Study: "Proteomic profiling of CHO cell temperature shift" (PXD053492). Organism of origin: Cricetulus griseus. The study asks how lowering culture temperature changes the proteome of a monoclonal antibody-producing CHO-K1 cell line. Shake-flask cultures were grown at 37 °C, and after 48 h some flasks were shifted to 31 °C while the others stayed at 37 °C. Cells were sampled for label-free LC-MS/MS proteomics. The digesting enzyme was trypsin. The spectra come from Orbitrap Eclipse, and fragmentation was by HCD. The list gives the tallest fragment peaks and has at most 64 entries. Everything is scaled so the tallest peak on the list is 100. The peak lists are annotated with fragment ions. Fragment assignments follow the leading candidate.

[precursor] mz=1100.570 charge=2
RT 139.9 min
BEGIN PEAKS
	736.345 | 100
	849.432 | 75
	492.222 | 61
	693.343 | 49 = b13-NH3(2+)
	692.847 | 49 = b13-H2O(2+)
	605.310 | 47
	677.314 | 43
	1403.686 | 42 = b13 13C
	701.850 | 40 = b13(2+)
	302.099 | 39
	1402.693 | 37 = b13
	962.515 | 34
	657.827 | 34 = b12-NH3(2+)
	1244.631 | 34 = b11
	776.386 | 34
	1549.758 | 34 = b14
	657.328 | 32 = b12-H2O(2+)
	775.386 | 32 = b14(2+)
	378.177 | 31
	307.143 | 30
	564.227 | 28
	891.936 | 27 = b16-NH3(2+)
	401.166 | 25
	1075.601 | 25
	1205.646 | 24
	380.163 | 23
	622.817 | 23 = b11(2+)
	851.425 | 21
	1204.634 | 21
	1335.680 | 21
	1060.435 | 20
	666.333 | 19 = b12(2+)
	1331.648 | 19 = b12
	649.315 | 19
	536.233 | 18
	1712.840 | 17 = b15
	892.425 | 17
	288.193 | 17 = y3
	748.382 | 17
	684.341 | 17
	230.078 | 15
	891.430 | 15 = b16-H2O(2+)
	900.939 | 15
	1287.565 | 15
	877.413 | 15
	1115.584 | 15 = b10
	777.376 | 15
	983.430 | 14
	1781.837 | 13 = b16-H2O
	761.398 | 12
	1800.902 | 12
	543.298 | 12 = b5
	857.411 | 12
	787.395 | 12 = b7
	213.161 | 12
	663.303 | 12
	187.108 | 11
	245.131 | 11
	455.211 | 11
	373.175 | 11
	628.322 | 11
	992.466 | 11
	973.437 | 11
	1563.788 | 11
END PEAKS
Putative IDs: {"ASLDRPFTNLESAFYSIVGL": "90%"}
Calculated mass: 2199.1212 Da
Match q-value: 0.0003
Order taken from the database: A1-R5, P6-F7, T8-L10, S16-I17, V18-L20